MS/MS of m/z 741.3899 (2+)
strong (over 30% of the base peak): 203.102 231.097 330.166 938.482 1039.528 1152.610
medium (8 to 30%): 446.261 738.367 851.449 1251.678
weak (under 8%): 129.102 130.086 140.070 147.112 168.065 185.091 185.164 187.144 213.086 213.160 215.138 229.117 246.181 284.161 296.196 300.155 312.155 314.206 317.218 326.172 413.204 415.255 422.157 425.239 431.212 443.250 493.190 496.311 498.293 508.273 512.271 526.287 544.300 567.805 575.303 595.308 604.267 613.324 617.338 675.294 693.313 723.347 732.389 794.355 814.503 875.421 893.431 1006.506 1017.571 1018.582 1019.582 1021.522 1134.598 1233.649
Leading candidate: TEVLTSLYEEAVK
Confidence: very strong, 99%
Mods: none; Formula: C66H108N14O24; Calculated monoisotopic mass: 1480.7661 Da; Explained intensity: 89%; Protein: Alpha-2-macroglobulin (A2M, Q7SIH1); Organism: Bos taurus; Observed mass: 1480.765 Da
Ion assignments:
  231.097 b2
  1039.528 y9
  330.166 b3
  1152.610 y10
  938.482 y8
  203.102 a2
  1251.678 y11
  738.367 y6
  851.449 y7
  446.261 y4
  575.303 y5
  185.164 VL-CO internal
  317.218 y3
  443.250 b4
  213.160 VL internal
  567.805 y10-H2O 2+
  617.338 y11-H2O 2+
  147.112 y1
  425.239 b4-H2O
  1134.598 y10-H2O
  415.255 a4
  526.287 b5-H2O
  312.155 b3-H2O
  732.389 prec-H2O 2+
  215.138 LT internal
  1021.522 y9-H2O
  544.300 b5
  296.196 VLT-H2O internal
  314.206 VLT internal
  613.324 b6-H2O
  246.181 y2
  493.190 YEEA internal
  129.102 y1-H2O
  213.086 b2-H2O
  130.086 y1-NH3
  300.155 EAV internal
  229.117 EV internal
  422.157 YEE internal
  187.144 LT-CO internal

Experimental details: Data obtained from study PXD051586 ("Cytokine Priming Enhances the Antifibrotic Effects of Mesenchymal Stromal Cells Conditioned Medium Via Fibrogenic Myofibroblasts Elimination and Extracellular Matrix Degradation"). Organism: Homo sapiens. The sample: strain: adipose-derived mesenchymal stromal cells; material: conditioned medium; treatment: none (resting); extract: proteins retained on 3 kDa filter. The sample was digested using trypsin. Mass spectrometer: Orbitrap Fusion.